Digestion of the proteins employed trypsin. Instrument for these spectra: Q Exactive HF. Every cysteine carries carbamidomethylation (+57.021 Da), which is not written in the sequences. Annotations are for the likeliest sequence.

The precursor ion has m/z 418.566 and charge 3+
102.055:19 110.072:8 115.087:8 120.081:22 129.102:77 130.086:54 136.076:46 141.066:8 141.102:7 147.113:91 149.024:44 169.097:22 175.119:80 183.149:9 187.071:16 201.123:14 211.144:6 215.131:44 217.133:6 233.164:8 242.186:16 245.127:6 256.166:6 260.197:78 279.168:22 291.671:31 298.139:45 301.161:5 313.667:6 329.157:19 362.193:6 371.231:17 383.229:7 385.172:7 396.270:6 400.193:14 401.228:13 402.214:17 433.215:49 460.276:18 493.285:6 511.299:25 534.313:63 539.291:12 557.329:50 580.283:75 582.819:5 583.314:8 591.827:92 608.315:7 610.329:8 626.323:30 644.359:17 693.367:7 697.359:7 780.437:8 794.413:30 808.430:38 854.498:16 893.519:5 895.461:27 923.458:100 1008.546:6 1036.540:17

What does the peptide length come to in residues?
Number of residues: 12.

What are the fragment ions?
102.055 = imm(E), 129.102 = y1-H2O+, 130.086 = y1-NH3+, 147.113 = y1+, 187.071 = b2+, 242.186 = y2-H2O+, 260.197 = y2+, 279.168 = y5++, 298.139 = int. PAE, 329.157 = int. N(deam)GR, 371.231 = y3-H2O+, 385.172 = int. SPAE, 400.193 = b4+, 460.276 = y4+, 534.313 = y10++, 557.329 = y5+, 582.819 = y11-H2O++, 583.314 = y11-NH3++, 591.827 = y11++, 610.329 = b6+, 644.359 = y6+, 697.359 = b7+, 794.413 = b8+, 854.498 = y8+

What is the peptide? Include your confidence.
AN(deam)GRPISPAEIK
Confidence: 99%

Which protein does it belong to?
OorA subunit of 2-oxoglutarate:acceptor oxidoreductase (NAMH_1228, B9L5I3, Nautilia profundicola), residues 359 to 370.

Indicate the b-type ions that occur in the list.
b2, b4, b6, b7 and b8.